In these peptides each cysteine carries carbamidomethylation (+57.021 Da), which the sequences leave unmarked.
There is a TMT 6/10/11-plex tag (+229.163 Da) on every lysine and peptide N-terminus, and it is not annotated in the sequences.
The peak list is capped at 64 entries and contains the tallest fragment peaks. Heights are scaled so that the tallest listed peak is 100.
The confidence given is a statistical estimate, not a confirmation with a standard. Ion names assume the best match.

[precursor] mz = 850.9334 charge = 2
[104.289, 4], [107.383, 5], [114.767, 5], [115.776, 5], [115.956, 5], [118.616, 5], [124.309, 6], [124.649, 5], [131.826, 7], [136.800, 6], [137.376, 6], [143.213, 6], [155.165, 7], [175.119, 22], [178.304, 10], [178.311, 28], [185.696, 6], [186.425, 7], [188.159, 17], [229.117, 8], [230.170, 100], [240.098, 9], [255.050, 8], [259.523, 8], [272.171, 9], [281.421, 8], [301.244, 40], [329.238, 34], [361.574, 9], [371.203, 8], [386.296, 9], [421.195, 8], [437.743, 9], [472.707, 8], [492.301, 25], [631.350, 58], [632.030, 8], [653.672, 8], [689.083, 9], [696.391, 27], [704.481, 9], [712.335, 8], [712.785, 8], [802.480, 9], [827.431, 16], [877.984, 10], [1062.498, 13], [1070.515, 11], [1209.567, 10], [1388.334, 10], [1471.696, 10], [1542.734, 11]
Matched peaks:
  175.119 y1 +R
  631.350 y6
  1062.498 y10
  1209.567 y11 +F
  329.238 b1 +V
  492.301 b2 +Y
  696.391 b4 +FG
  827.431 b5 +M
  1070.515 b7 +QD
  371.203 y3-NH3
  301.244 a1
  230.170 whole tag
Peptide matches:
1) VYFGMQDGSVNVR [0.99]
PTMs: only the fixed ones
Chemical formula: C72[13C]4H118N19[15N]O22S
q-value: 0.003
Taxon: Mus musculus
Neutral mass: 1699.852 Da
Stretches of unproven order: Q6-D7, G8-V12

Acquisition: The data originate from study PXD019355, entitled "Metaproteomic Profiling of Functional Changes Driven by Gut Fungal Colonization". The sample under study is from Mus musculus. Recorded for this sample: material: jejunal tissue. Proteins were cut into peptides with trypsin. Spectra were recorded on Orbitrap Fusion Lumos using HCD fragmentation.